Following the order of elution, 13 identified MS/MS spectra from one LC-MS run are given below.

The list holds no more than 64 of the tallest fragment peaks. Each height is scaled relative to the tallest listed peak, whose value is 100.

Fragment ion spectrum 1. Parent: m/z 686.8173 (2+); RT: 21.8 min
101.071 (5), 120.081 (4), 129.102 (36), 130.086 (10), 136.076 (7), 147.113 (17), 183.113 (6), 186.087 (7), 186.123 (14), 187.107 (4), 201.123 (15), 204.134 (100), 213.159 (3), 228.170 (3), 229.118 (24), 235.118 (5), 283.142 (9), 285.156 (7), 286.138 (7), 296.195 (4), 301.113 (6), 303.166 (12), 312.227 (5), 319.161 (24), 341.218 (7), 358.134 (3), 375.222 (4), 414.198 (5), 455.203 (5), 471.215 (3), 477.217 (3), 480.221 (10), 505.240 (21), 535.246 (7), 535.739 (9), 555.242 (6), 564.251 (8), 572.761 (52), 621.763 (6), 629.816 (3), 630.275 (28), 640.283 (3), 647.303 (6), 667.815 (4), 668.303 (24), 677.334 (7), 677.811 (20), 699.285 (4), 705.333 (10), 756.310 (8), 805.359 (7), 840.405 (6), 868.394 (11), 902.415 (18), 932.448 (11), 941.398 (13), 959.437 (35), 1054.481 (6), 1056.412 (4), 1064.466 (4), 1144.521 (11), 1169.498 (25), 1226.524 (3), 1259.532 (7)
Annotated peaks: 147.11: y1; 204.13: y2; 319.16: y3; 505.24: y4; 668.30: y5; 805.36: y6; 902.42: y7; 959.44: y8; 480.22: y8²⁺; 1144.52: y10; 572.76: y10²⁺; 1259.53: y11; 630.28: y11²⁺; 229.12: b2; 286.14: b3; 414.20: b4; 471.22: b5; 705.33: b7; 868.39: b8; 1054.48: b9; 1169.50: b10; 1226.52: b11; 129.10: y1-H2O; 130.09: y1-NH3; 186.12: y2-H2O; 187.11: y2-NH3; 535.25: y9-H2O²⁺; 535.74: y9-NH3²⁺; 564.25: y10-NH3²⁺; 621.76: y11-NH3²⁺; 201.12: a2; 677.33: a7; 677.81: precursor-H2O²⁺; 186.09: GQ internal; 235.12: PH internal; 283.14: QGP internal; 301.11: DGQ internal; 358.13: DGQG internal; 455.20: GPHY internal; 699.29: PHYWD internal; 756.31: PHYWDG internal; 101.07: immonium Q; 136.08: immonium Y
Shortlist:
* LDGQGPHYWDGK: 99%
Stretches of unproven order: none

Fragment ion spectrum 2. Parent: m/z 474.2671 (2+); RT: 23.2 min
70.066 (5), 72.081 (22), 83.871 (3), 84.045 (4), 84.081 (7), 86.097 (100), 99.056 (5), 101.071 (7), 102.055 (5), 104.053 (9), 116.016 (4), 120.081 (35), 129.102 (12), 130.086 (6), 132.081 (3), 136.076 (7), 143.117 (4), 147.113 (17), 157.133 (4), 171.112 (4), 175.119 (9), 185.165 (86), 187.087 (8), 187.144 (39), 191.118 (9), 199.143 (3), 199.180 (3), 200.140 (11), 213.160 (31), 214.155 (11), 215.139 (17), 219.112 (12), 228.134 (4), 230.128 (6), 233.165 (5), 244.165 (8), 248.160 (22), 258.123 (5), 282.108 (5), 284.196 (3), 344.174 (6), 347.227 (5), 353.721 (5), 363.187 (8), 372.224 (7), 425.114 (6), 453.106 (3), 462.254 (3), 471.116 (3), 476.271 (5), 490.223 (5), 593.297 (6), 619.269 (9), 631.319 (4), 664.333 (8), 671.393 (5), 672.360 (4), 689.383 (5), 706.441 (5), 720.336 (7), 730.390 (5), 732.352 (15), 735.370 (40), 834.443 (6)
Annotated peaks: 147.11: y1; 347.23: y3; 462.25: y4; 593.30: y5; 664.33: y6; 735.37: y7; 834.44: y8; 213.16: b2; 284.20: b3; 129.10: y1-H2O; 130.09: y1-NH3; 185.17: a2; 143.12: VA-CO internal; 171.11: VA internal; 72.08: immonium V; 84.08: immonium K-NH3; 86.10: immonium L/I; 104.05: immonium M
Shortlist:
* IVAAMDTVK: 98%
Protein match: Phosphoglycerate kinase (PSYICH_LOCUS6511, A0A9P0CTV7); Stretches of unproven order: T7-V8

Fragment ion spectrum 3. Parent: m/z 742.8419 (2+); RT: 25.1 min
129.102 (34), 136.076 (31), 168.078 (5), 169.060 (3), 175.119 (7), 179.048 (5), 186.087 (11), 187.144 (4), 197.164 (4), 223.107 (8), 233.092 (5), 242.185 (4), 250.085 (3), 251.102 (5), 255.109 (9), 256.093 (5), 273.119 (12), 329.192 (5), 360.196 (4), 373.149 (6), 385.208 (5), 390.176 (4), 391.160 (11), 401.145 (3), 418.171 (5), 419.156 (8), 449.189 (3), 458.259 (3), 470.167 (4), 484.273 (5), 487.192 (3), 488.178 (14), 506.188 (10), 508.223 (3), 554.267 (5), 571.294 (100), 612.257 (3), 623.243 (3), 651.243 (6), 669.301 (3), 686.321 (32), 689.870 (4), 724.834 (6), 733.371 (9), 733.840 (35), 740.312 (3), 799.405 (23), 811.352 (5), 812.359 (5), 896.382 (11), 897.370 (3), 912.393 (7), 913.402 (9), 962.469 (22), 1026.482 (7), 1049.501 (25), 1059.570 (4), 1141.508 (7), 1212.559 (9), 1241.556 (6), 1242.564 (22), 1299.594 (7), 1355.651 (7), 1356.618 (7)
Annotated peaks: 175.12: y1; 360.20: y3; 571.29: y5; 686.32: y6; 799.41: y7; 962.47: y8; 1049.50: y9; 1212.56: y10; 1299.59: y11; 1356.62: y12; 186.09: b2; 273.12: b3; 554.27: y5-NH3; 669.30: y6-NH3; 168.08: b2-H2O; 169.06: b2-NH3; 255.11: b3-H2O; 256.09: b3-NH3; 418.17: b4-H2O; 419.16: b4-NH3; 506.19: b5-NH3; 896.38: b8-H2O; 897.37: b8-NH3; 733.84: precursor-H2O²⁺; 223.11: SY-CO internal; 233.09: SY-H2O internal; 251.10: SY internal; 136.08: immonium Y
Shortlist:
* QGSYSYIDPNGQR: 99%
Protein match: Uncharacterized protein (PSYICH_LOCUS332, A0A9P0CEX9); Stretches of unproven order: P9-N10, G11-Q12
Probable second peptide in the scan: KITDLTAQYGC(+57.02)GR (2+), giving 242.19: b2; 449.19: y4; 458.26: b4; 612.26: y5; 740.31: y6; 811.35: y7; 912.39: y8; 1241.56: y11

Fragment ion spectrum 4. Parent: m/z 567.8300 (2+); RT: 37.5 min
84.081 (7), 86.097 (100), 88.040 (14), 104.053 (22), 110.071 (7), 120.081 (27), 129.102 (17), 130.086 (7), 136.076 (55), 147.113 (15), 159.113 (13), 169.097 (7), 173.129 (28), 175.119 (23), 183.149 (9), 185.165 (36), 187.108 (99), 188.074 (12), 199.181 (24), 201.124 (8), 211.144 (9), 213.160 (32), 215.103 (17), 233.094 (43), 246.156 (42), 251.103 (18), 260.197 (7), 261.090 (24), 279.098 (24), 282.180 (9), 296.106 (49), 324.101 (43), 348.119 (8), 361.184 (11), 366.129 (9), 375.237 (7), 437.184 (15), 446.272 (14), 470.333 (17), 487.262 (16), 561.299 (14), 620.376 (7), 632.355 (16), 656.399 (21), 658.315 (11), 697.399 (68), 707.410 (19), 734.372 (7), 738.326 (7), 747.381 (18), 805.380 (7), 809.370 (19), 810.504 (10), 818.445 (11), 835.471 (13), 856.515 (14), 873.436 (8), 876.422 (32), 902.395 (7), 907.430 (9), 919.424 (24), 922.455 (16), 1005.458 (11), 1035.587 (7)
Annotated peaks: 147.11: y1; 282.18: y5²⁺; 620.38: y6; 707.41: y7; 835.47: y8; 1035.59: y10; 187.11: b2; 129.10: y1-H2O; 130.09: y1-NH3; 818.45: y8-NH3; 169.10: b2-H2O; 159.11: a2; 84.08: immonium K-NH3; 86.10: immonium L/I; 120.08: immonium F
Shortlist:
* VSIQSGVAFVK: 99%
Protein match: Thioredoxin domain-containing protein (PSYICH_LOCUS3055, A0A9P0CJM9); Stretches of unproven order: V7-V10
Probable second peptide in the scan: MEEDWASLR (2+), giving 175.12: y1; 261.09: b2; 375.24: y3; 446.27: y4; 632.36: y5; 747.38: y6; 876.42: y7; 1005.46: y8

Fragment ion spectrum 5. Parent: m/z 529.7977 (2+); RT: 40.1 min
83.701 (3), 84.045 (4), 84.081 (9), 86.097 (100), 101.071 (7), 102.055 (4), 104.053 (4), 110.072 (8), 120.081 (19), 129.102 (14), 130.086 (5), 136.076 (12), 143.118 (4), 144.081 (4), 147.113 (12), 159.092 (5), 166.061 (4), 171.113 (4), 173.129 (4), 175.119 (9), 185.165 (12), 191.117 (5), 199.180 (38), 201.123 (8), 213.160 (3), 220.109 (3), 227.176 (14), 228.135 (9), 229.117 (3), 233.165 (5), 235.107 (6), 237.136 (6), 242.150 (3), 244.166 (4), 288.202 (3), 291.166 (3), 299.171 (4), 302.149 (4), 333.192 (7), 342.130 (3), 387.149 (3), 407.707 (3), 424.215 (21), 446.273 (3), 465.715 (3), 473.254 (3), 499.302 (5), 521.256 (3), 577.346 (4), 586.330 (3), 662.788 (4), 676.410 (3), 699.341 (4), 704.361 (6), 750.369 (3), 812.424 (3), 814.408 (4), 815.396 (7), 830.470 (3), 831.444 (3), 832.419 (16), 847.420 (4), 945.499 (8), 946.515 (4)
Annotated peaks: 147.11: y1; 333.19: y2; 446.27: y3; 704.36: y5; 832.42: y6; 945.50: y7; 473.25: y7²⁺; 227.18: b2; 129.10: y1-H2O; 130.09: y1-NH3; 814.41: y6-H2O; 815.40: y6-NH3; 407.71: y6-H2O²⁺; 199.18: a2; 242.15: LQ internal; 387.15: QEE internal; 84.05: immonium E-H2O; 84.08: immonium K-NH3; 86.10: immonium L/I; 101.07: immonium Q; 102.06: immonium E; 159.09: immonium W
Shortlist:
* ILQEELWK: 99%
Protein match: Golgi resident protein GCP60 (PSYICH_LOCUS3121, A0A9P0G4Q3); Stretches of unproven order: none

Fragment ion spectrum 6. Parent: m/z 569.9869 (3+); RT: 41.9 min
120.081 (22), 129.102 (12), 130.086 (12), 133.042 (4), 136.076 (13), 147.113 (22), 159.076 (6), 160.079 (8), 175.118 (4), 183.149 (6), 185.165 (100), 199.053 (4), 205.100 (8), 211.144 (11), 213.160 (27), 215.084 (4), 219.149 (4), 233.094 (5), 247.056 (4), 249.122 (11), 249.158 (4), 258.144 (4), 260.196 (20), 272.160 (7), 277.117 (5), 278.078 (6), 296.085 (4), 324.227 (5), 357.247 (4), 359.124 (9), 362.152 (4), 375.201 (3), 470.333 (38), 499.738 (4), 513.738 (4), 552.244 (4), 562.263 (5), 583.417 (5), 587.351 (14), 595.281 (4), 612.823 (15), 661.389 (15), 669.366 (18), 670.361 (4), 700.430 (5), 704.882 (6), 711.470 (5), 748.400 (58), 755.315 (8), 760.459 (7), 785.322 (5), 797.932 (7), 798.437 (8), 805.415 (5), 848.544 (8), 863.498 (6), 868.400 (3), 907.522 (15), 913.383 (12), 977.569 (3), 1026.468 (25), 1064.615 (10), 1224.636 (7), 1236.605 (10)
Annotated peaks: 147.11: y1; 260.20: y2; 470.33: y4; 583.42: y5; 711.47: y6; 848.54: y7; 977.57: y8; 1064.62: y9; 1224.64: y10; 612.82: y10²⁺; 669.37: y11²⁺; 704.88: y12²⁺; 748.40: y13²⁺; 797.93: y14²⁺; 213.16: b2; 129.10: y1-H2O; 130.09: y1-NH3; 185.17: a2; 159.08: SA internal; 183.15: IP-CO internal; 211.14: IP internal; 258.14: VSA internal; 272.16: SAL internal; 324.23: IPL internal; 133.04: immonium C(cam); 798.44: y14²⁺ isotope
Shortlist:
* LVSALC(+57.02)SEHQIPLIK: 99%
Protein match: 40S ribosomal protein S12 (PSYICH_LOCUS11156, A0A9P0D6X1); Stretches of unproven order: P12-L13

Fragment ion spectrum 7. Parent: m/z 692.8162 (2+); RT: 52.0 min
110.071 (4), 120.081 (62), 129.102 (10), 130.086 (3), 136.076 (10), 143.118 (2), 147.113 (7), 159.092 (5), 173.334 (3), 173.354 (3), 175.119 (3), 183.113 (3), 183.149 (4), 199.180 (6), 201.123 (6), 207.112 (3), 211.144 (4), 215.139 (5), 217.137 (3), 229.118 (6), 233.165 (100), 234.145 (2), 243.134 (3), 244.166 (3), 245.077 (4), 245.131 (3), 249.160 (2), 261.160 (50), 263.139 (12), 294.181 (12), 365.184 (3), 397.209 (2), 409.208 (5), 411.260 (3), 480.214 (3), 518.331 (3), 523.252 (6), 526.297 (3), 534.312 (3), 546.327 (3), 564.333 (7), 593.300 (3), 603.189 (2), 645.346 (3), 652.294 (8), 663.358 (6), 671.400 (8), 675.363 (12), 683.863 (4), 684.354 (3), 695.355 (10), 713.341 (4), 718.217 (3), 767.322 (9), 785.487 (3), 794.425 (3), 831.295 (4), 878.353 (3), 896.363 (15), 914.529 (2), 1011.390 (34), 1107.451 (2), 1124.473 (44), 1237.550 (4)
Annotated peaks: 147.11: y1; 294.18: y2; 409.21: y3; 523.25: y4; 652.29: y5; 767.32: y6; 896.36: y7; 1011.39: y8; 1124.47: y9; 1237.55: y10; 261.16: b2; 129.10: y1-H2O; 130.09: y1-NH3; 878.35: y7-H2O; 1107.45: y9-NH3; 233.17: a2; 201.12: LD-CO internal; 229.12: LD internal; 245.08: DE internal; 120.08: immonium F
Shortlist:
* FLLDEDENDFK: 99%
Protein match: Reelin domain-containing protein (PSYICH_LOCUS9576, A0A9P0CTB3); Stretches of unproven order: none

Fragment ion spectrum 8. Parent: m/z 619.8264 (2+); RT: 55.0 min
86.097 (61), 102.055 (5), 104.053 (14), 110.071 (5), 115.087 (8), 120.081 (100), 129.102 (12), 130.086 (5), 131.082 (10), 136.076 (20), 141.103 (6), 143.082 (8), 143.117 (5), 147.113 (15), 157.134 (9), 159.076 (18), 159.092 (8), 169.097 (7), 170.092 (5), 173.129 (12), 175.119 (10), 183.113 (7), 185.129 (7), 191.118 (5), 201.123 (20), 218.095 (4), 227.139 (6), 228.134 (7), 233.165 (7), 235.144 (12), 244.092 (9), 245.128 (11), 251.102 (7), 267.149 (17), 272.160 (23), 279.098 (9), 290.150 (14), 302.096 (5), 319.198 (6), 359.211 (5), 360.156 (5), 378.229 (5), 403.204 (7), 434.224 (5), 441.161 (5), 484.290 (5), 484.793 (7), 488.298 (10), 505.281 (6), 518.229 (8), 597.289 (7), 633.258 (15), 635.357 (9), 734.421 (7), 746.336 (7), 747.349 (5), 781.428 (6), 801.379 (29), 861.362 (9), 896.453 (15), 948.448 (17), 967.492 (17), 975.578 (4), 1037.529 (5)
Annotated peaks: 147.11: y1; 505.28: y4; 781.43: y6; 896.45: y7; 967.49: y8; 159.08: b2; 272.16: b3; 129.10: y1-H2O; 130.09: y1-NH3; 131.08: a2; 86.10: immonium L/I; 136.08: immonium Y
Shortlist:
* SALADYLC(+57.02)VVK: 99%
Protein match: DNA primase (PSYICH_LOCUS9020, A0A9P0CS01); Stretches of unproven order: S1-A2, Y6-L7, C8-V10
Probable second peptide in the scan: AAFFGFYDTAK (2+), giving 143.08: b2; 290.15: b3; 319.20: y3; 434.22: y4; 597.29: y5; 801.38: y7; 948.45: y8

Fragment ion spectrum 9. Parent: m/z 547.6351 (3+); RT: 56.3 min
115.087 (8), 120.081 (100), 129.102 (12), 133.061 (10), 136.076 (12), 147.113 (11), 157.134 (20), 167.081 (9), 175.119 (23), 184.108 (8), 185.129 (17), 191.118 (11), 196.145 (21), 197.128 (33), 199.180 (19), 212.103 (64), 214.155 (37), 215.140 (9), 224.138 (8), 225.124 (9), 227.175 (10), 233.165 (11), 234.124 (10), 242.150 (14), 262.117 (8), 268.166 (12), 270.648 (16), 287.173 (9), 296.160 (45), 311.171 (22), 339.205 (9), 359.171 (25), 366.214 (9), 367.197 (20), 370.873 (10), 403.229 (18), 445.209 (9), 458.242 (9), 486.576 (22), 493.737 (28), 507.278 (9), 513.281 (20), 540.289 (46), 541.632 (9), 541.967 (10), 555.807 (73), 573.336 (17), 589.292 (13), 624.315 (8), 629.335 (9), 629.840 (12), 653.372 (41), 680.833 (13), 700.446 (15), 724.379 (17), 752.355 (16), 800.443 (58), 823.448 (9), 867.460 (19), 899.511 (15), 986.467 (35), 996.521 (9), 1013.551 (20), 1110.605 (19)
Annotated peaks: 175.12: y1; 403.23: y3; 540.29: y4; 270.65: y4²⁺; 653.37: y5; 800.44: y6; 899.51: y7; 1013.55: y8; 507.28: y8²⁺; 1110.61: y9; 555.81: y9²⁺; 629.34: y10²⁺; 242.15: b2; 996.52: y8-NH3; 224.14: b2-H2O; 225.12: b2-NH3; 296.16: b3-NH3; 366.21: b4-H2O; 367.20: b4-NH3; 513.28: b5-H2O; 724.38: b7-H2O; 823.45: b8-H2O; 214.16: a2; 541.63: precursor-H2O³⁺; 157.13: LA-CO internal; 184.11: PN-CO internal; 185.13: LA internal; 212.10: PN internal; 311.17: PNV internal; 359.17: FPN internal; 458.24: FPNV internal; 120.08: immonium F; 541.97: precursor-H2O³⁺ isotope; 629.84: y10²⁺ isotope
Shortlist:
* QLAAFPNVFIHVER: 99%
Protein match: K Homology domain-containing protein (PSYICH_LOCUS8417, A0A9P0GEJ7); Stretches of unproven order: Q1-L2, V12-E13

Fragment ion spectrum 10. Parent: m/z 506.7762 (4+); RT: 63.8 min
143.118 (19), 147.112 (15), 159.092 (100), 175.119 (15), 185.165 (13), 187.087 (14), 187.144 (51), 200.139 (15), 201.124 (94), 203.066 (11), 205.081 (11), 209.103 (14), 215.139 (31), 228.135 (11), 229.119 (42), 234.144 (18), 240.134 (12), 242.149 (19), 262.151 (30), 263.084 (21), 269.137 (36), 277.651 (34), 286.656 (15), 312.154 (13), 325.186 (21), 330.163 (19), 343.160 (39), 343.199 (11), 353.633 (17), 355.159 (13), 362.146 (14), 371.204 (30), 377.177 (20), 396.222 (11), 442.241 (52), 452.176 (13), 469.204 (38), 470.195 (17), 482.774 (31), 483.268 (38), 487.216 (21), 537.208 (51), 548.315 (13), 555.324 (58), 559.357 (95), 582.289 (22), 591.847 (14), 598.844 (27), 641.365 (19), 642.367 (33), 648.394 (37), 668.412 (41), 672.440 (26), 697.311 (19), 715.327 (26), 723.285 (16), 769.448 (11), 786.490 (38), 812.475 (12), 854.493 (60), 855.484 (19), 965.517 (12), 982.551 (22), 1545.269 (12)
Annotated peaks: 147.11: y1; 234.14: y2; 371.20: y3; 442.24: y4; 555.32: y5; 668.41: y6; 854.49: y7; 982.55: y8; 548.32: y9²⁺; 598.84: y10²⁺; 769.45: y13²⁺; 187.09: b3²⁺; 487.22: b4; 715.33: b6; 965.52: y8-NH3; 482.77: y8-H2O²⁺; 483.27: y8-NH3²⁺; 240.13: b2-H2O; 355.16: b3-H2O; 469.20: b4-H2O; 470.20: b4-NH3; 582.29: b5-H2O; 697.31: b6-H2O; 187.14: IT-CO internal; 200.14: NI-CO internal; 201.12: ID-CO internal; 209.10: AH internal; 215.14: IT internal; 228.14: NI internal; 229.12: ID internal; 242.15: LQ internal; 325.19: TLQ-H2O internal; 343.16: DNI internal; 343.20: TLQ internal; 159.09: immonium W
Shortlist:
* EKDNIDITLQWLIAHSK: 99%
Protein match: ADP-ribosylation factor-like protein 8B-A (PSYICH_LOCUS15228, A0A9P0D696); Stretches of unproven order: E1-D3, I5-D6

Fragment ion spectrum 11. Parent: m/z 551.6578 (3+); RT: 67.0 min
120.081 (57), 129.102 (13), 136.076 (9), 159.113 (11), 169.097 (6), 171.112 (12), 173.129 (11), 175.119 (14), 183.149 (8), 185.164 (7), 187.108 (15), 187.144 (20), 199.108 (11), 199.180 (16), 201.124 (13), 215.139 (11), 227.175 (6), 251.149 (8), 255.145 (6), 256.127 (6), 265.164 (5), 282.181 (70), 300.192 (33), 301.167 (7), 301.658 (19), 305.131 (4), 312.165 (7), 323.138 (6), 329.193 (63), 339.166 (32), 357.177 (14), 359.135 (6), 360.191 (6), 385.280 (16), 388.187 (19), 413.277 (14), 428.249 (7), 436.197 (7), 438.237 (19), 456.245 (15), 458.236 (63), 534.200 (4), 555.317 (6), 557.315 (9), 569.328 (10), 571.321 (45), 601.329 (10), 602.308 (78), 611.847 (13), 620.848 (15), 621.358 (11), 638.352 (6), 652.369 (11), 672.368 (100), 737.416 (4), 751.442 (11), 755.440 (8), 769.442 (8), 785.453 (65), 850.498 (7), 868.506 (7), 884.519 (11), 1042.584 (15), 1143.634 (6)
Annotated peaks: 175.12: y1; 329.19: y3; 458.24: y4; 571.32: y5; 672.37: y6; 785.45: y7; 884.52: y8; 1042.58: y10; 1143.63: y11; 620.85: y12²⁺; 187.11: b2; 300.19: b3; 413.28: b4; 769.44: b8; 868.51: b9; 255.15: y2-NH3; 312.17: y3-NH3; 611.85: y12-H2O²⁺; 169.10: b2-H2O; 282.18: b3-H2O; 751.44: b8-H2O; 850.50: b9-H2O; 159.11: a2; 385.28: a4; 171.11: PT-CO internal; 173.13: SL-CO internal; 187.14: IT-CO internal; 199.11: PT internal; 199.18: LI-CO internal; 201.12: SL internal; 215.14: IT internal; 227.18: LI internal; 256.13: PTG internal; 357.18: PTGT internal; 456.25: PTGTV internal; 569.33: PTGTVI internal
Shortlist:
* VSLIPTGTVITIEGPR: 99%
Protein match: S-methyl-5'-thioadenosine phosphorylase (PSYICH_LOCUS4001, A0A9P0CIG5); Stretches of unproven order: V1-S2, G7-T8, G14-P15

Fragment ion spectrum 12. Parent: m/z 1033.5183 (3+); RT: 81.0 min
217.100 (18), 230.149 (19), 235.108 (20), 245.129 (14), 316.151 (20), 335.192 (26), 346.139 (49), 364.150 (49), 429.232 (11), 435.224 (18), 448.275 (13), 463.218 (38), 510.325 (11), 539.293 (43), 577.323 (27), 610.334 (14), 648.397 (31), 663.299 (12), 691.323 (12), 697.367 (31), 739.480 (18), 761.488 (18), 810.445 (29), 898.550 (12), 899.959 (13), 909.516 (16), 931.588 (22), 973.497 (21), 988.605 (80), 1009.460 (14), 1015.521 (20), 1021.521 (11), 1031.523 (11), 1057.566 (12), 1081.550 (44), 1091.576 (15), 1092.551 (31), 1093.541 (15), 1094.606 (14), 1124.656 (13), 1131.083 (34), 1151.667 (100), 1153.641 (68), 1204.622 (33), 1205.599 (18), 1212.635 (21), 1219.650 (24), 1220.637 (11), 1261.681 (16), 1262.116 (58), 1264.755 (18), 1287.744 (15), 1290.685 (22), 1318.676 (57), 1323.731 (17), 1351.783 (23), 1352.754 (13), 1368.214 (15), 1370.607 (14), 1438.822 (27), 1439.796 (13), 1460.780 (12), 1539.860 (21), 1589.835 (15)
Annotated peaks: 539.29: y5; 610.33: y6; 697.37: y7; 810.45: y8; 909.52: y9; 1153.64: y11; 577.32: y11²⁺; 1323.73: y13; 1589.84: y15; 973.50: y18²⁺; 1081.55: y20²⁺; 1131.08: y21²⁺; 1204.62: y22²⁺; 1262.12: y23²⁺; 1318.68: y24²⁺; 1368.21: y25²⁺; 235.11: b2; 364.15: b3; 463.22: b4; 691.32: b6; 217.10: b2-H2O; 346.14: b3-H2O; 435.22: a4; 245.13: PF internal; 316.15: SEV internal; 429.23: SEVL internal
Shortlist:
* FSEVLDFVTDNLEHEGLPFVLSAPTGHK: 99%
Protein match: UBX domain-containing protein (PSYICH_LOCUS8379, A0A9P0CUS4); Stretches of unproven order: F1-S2, T9-D10, N11-E13, H14-E15, G16-L17, P18-F19, P24-K28

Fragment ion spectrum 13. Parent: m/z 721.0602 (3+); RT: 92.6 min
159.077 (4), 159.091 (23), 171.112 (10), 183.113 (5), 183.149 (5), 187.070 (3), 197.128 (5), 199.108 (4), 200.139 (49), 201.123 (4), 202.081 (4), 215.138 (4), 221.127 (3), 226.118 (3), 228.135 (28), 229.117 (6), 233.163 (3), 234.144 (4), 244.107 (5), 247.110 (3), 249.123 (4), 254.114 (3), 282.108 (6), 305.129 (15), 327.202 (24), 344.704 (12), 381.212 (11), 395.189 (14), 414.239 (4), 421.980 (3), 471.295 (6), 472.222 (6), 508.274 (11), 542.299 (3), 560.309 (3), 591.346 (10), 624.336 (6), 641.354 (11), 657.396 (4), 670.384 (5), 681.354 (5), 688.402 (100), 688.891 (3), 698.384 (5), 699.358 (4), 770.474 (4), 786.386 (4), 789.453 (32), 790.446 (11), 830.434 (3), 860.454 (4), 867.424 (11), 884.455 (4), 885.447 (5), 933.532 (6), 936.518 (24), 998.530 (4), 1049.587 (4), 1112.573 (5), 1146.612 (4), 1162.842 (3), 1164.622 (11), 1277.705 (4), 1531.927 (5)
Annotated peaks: 234.14: y2; 381.21: y3; 591.35: y5; 688.40: y6; 344.70: y6²⁺; 789.45: y7; 936.52: y8; 1049.59: y9; 1164.62: y10; 1277.71: y11; 228.14: b2; 327.20: b3; 414.24: b4; 641.35: b6; 698.38: b7; 884.46: b8; 1112.57: b10; 670.38: y6-H2O; 1146.61: y10-H2O; 624.34: b6-NH3; 681.35: b7-NH3; 867.42: b8-NH3; 200.14: a2; 171.11: IG internal; 199.11: TP internal; 201.12: LD-CO internal; 202.08: SN internal; 221.13: FT-CO internal; 229.12: LD internal; 244.11: GW internal; 249.12: FT internal; 472.22: GWLD internal; 542.30: PPIFS internal; 159.09: immonium W
Shortlist:
* NLVSNIGWLDLFTPPIFSK: 99%
Protein match: Venom dipeptidyl peptidase 4 (PSYICH_LOCUS9167, A0A9P0GFI0); Stretches of unproven order: N1-L2, N5-I6, P15-I16, S18-K19

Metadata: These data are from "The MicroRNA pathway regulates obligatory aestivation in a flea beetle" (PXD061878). The sample analysed here came from Psylliodes chrysocephalus. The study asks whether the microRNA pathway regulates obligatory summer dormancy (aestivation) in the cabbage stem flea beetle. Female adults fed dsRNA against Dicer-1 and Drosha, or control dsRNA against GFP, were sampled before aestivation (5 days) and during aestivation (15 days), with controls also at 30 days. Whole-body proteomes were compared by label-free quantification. Digestion was done with trypsin. Setup: Q Exactive, HCD.